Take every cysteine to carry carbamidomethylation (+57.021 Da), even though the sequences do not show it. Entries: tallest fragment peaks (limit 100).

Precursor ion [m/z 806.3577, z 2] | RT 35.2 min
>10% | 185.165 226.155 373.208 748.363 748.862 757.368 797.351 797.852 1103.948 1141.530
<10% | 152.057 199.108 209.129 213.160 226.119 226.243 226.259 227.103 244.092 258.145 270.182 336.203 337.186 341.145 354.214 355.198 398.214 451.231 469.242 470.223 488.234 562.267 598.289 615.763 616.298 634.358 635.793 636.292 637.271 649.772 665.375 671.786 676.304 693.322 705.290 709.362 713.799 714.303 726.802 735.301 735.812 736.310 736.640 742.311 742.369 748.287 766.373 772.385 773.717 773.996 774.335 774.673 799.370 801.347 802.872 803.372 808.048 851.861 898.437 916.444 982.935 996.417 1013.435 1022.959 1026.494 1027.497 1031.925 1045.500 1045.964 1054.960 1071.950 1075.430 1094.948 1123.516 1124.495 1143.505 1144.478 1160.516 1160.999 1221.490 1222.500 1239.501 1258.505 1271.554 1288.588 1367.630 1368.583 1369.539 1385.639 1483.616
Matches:
#1 KPQDFGS(+79.97)GVQDPEK, probability 99%
Modified residues: phosphorylation on S7
Elemental formula: C66H103N18O27P
Monoisotopic mass: 1610.6978 Da
Precursor mass error: +1.9 ppm
Cleavages seen: 9 of 13
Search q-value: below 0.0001
Measured neutral mass: 1610.701 Da
Residues the ladder does not order: G6-S7, G8-V9, P12-K14
Fragment assignments: 373.208 y3 +PEK | 488.234 y4 +D | 772.385 y7 +GVQ | 1258.505 y11 | 1483.616 y13 +PQ | 742.311 y13^2 | 226.155 b2 +KP | 354.214 b3 +Q | 469.242 b4 +D | 616.298 b5 +F | 996.417 b9 | 1124.495 b10 +Q | 1239.501 b11 +D | 258.145 y2-18 | 355.198 y3-18 | 470.223 y4-18 | 1045.500 y10-98 | 1160.516 y11-98 | 1288.588 y12-98 | 1369.539 y12-17 | 1385.639 y13-98 | 693.322 y13-98^2 | 209.129 b2-17 | 336.203 b3-18 | 337.186 b3-17 | 451.231 b4-18 | 598.289 b5-18 | 799.370 b8-98 | 898.437 b9-98 | 1026.494 b10-98 | 1141.530 b11-98 | 1221.490 b11-18 | 1222.500 b11-17 | 1367.630 b13-98 | 757.368 precursor-98^2 | 797.351 precursor-18^2 | 797.852 precursor-17^2 | 199.108 int(PE-28) | 226.119 int(PQ) | 227.103 int(PE) | 244.092 int(QD) | 341.145 int(PQD) | 1027.497 b10-98 13C

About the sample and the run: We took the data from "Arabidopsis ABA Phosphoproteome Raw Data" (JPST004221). The sample was sourced from Arabidopsis thaliana. Phosphopeptides enriched by HAMMOC (hydroxy acid-modified metal oxide chromatography); label-free quantification by data-dependent acquisition on a Q Exactive. Experimental condition: strain: Col-0; genotype: wild type; material: root; treatment: abscisic acid (ABA); dose: 50 µM; time: 0 min; extract: phosphopeptide enrichment (HAMMOC). Protein cleavage by trypsin. Instrument = Q Exactive; fragmentation = HCD.